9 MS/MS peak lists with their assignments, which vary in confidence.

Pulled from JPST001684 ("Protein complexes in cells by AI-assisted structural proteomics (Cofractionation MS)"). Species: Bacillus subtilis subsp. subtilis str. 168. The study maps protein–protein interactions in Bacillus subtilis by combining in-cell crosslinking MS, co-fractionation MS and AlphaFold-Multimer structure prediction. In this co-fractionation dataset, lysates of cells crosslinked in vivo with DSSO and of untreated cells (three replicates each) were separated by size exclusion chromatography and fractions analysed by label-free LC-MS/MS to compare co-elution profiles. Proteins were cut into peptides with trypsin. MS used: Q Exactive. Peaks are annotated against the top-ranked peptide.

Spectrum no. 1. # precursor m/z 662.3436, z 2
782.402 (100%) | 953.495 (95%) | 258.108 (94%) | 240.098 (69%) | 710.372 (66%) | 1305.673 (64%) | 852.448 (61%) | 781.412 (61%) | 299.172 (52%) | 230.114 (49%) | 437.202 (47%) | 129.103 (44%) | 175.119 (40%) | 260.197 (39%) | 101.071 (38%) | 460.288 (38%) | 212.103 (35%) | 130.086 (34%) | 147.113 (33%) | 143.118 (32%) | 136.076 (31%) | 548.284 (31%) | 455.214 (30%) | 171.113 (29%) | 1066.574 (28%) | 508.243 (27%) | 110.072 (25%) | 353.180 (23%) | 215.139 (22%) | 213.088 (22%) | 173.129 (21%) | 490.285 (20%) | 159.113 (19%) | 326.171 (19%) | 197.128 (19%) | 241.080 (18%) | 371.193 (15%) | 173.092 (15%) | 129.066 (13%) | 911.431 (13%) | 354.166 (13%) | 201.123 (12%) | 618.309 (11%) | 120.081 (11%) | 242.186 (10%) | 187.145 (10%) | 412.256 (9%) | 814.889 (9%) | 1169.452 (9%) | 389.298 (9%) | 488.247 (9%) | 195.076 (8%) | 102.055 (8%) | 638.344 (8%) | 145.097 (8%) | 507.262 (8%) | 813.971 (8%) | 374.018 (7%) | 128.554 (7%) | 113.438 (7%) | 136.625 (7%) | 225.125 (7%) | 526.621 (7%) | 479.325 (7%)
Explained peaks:
147.113	y1
260.197	y2
490.285	y4
710.372	y6
781.412	y7
852.448	y8
953.495	y9
1066.574	y10
258.108	b2
371.193	b3
129.103	y1-H2O
130.086	y1-NH3
242.186	y2-H2O
240.098	b2-H2O
241.080	b2-NH3
353.180	b3-H2O
354.166	b3-NH3
455.214	b4-NH3
101.071	a1
230.114	a2
129.066	internal-AG
145.097	internal-TA-CO
173.092	internal-TA
187.145	internal-IT-CO
197.128	internal-IT-H2O
215.139	internal-IT
102.055	imm. E
136.076	imm. Y
ID: QEITAAGYTELK
Confidence: 99%
Other contenders: none close
Cleavages seen: 8 of 11; Protein's organism: Bacillus subtilis

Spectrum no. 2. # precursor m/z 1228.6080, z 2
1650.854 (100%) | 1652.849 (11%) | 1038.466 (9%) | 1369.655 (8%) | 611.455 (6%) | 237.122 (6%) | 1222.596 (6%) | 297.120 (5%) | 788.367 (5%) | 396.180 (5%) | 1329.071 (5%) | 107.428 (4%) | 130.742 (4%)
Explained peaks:
1038.466	y9
1222.596	y11
1369.655	y12
1650.854	y15
788.367	b8-H2O
237.122	a2
ID: TYEQGAGVPALFAIYQDVTGEAR
Confidence: 60%
Other contenders: other (40%)

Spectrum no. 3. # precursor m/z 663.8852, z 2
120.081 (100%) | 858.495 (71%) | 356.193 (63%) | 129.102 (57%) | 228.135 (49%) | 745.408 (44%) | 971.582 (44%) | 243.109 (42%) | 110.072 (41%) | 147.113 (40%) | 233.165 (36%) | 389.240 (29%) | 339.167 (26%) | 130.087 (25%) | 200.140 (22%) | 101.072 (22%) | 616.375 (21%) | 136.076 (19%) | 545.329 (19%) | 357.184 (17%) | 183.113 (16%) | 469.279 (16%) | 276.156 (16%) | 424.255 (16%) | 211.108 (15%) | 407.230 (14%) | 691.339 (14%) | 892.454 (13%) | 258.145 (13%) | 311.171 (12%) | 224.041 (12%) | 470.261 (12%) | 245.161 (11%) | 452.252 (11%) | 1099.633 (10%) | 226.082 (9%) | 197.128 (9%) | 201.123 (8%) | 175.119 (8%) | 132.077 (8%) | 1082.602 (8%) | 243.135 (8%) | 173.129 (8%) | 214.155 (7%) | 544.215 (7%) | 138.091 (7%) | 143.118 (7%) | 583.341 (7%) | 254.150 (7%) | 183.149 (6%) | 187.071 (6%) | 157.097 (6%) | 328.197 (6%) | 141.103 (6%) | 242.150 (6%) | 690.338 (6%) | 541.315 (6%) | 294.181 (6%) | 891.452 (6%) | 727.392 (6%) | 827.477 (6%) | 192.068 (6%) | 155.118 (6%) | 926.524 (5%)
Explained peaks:
147.113	y1
276.156	y2
389.240	y3
545.329	y5
616.375	y6
745.408	y7
858.495	y8
971.582	y9
1099.633	y10
228.135	b2
356.193	b3
469.279	b4
129.102	y1-H2O
130.087	y1-NH3
258.145	y2-H2O
727.392	y7-H2O
1082.602	y10-NH3
541.315	y10-H2O++
211.108	b2-NH3
339.167	b3-NH3
452.252	b4-NH3
200.140	a2
328.197	a3
157.097	internal-GV
214.155	internal-QL-CO
242.150	internal-QL
243.109	internal-NQ
243.135	internal-IE
101.072	imm. Q
ID: INQLIEAGVIEK
Confidence: 99%
Other contenders: none close
Cleavages seen: 9 of 11; Protein's organism: Bacillus subtilis

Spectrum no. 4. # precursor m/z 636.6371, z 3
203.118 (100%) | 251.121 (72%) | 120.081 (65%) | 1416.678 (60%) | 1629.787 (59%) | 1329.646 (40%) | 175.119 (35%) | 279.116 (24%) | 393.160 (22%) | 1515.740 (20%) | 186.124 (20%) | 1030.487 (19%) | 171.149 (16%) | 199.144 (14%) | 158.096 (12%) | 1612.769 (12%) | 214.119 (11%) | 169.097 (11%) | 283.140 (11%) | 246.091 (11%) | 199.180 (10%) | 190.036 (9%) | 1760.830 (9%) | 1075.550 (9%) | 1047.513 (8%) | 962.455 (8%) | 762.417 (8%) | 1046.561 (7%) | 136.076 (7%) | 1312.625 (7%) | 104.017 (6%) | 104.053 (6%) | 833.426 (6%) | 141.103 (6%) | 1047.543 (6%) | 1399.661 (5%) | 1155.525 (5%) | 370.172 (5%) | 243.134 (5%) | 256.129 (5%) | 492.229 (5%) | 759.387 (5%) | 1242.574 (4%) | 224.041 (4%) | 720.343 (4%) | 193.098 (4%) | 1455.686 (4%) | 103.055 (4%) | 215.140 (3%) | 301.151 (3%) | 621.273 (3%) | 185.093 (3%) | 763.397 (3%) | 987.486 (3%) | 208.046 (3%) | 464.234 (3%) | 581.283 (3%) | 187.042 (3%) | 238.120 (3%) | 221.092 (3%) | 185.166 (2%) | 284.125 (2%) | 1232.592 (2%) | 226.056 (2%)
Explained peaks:
175.119	y1
1047.513	y8
581.283	y9++
1232.592	y10
1329.646	y11
1416.678	y12
1515.740	y13
1629.787	y14
1760.830	y15
279.116	b2
393.160	b3
492.229	b4
1030.487	y8-NH3
1312.625	y11-NH3
1399.661	y12-NH3
1612.769	y14-NH3
251.121	a2
464.234	a4
141.103	internal-PA-CO
169.097	internal-PA
185.093	internal-SP
186.124	internal-NV-CO
214.119	internal-NV
238.120	internal-SPA-H2O
246.091	internal-MN
256.129	internal-SPA
283.140	internal-PAN
301.151	internal-NVS
370.172	internal-SPAN
104.053	imm. M
120.081	imm. F
ID: FMNVSPANPGWFNRDR
Confidence: 99%
Other contenders: none close
Cleavages seen: 9 of 15; Protein's organism: Bacillus subtilis

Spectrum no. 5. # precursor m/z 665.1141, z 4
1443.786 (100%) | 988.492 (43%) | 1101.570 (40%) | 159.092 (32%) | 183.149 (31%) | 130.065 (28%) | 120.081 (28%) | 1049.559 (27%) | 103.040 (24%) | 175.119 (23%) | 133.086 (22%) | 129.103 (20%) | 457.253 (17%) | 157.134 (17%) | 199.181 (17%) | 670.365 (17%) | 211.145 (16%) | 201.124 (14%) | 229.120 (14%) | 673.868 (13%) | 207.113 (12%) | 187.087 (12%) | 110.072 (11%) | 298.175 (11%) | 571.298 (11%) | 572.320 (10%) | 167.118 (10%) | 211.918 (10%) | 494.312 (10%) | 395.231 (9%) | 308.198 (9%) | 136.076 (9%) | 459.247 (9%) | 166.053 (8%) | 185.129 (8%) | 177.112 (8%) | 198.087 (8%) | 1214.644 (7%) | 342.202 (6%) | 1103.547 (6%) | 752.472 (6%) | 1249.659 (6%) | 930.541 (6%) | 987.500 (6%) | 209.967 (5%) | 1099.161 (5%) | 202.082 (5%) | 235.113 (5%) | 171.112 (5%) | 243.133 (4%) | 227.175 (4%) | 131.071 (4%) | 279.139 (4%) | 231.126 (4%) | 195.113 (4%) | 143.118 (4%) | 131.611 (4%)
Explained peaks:
175.119	y1
459.247	y3
572.320	y4
1049.559	y9
1249.659	y11
673.868	y12++
1443.786	y13
988.492	b8
1101.570	b9
1214.644	b10
167.118	internal-PP-CO
183.149	internal-IP-CO
195.113	internal-PP
199.181	internal-LI-CO
201.124	internal-IS
211.145	internal-IP
227.175	internal-LI
298.175	internal-PIS
308.198	internal-IPP
110.072	imm. H
120.081	imm. F
159.092	imm. W
ID: KLTGDWTWLIPPISPAATHIFHR
Confidence: 90%
Other contenders: none close
Cleavages seen: 9 of 22; Protein's organism: Bacillus subtilis

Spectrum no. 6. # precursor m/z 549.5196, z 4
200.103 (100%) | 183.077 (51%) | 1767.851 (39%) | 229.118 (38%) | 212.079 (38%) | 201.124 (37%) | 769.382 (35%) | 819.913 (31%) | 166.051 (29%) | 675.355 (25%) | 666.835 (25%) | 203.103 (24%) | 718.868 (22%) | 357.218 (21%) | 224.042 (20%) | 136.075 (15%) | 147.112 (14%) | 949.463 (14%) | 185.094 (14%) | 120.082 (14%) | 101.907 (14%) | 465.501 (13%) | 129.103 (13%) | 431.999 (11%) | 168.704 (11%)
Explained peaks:
675.355	y10++
718.868	y11++
769.382	y12++
819.913	y13++
1767.851	y14
200.103	b2
666.835	y10-NH3++
183.077	b2-NH3
185.094	internal-TT-H2O
201.124	internal-VE-CO
203.103	internal-TT
229.118	internal-VE
120.082	imm. F
ID: AQVEETTSEFDREKLQER
Confidence: 90%
Other contenders: none close
Cleavages seen: 6 of 17; Protein's organism: Bacillus subtilis

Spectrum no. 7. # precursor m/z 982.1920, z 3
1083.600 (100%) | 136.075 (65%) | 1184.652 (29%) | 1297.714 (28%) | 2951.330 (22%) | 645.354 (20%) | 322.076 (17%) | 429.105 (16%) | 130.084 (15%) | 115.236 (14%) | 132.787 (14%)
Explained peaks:
645.354	y5
1083.600	y9
1184.652	y10
1297.714	y11
130.084	y1-NH3
136.075	imm. Y
ID: LASAVSNQGALGSLASGYLTPDLLEQQIK
Confidence: 60%
Other contenders: other (40%)

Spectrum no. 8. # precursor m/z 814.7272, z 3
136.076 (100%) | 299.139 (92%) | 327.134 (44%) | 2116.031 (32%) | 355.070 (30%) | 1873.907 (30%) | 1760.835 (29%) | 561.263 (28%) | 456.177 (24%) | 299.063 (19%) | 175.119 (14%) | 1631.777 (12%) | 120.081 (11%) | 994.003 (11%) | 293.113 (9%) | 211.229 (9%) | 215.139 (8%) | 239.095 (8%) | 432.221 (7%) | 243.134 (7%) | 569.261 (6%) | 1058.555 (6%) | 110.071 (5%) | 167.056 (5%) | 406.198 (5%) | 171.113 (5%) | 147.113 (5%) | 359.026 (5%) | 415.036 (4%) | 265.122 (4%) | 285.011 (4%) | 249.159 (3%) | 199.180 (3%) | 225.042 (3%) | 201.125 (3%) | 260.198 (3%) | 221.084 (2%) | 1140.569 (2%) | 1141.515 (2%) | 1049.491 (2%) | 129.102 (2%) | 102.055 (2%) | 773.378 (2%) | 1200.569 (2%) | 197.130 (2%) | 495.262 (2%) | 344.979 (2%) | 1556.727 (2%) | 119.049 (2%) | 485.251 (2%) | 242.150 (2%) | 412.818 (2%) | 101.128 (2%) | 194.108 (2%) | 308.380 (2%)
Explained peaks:
175.119	y1
432.221	y4
561.263	y5
1058.555	y9
1631.777	y14
1760.835	y15
1873.907	y16
994.003	y17++
2116.031	y18
327.134	b2
456.177	b3
569.261	b4
299.139	a2
215.139	internal-EL-CO
243.134	internal-EL
293.113	internal-YE
406.198	internal-YEL
102.055	imm. E
136.076	imm. Y
ID: YYELIESEELDRILDEGAER
Confidence: 90%
Other contenders: none close
Cleavages seen: 9 of 19; Protein's organism: Bacillus subtilis

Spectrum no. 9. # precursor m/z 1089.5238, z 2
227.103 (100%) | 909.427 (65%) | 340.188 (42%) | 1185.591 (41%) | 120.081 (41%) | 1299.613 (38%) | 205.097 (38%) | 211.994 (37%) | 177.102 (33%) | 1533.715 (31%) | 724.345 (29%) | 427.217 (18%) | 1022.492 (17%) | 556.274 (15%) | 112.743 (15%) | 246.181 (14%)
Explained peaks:
246.181	y2
724.345	y6
909.427	y8
1185.591	y10
1299.613	y11
1533.715	y13
205.097	b2
177.102	a2
227.103	internal-PE
340.188	internal-PEI
427.217	internal-PEIS
120.081	imm. F
ID: GFTPEISFNYLGQFDSEVK
Confidence: 90%
Other contenders: none close
Cleavages seen: 7 of 18; Protein's organism: Bacillus subtilis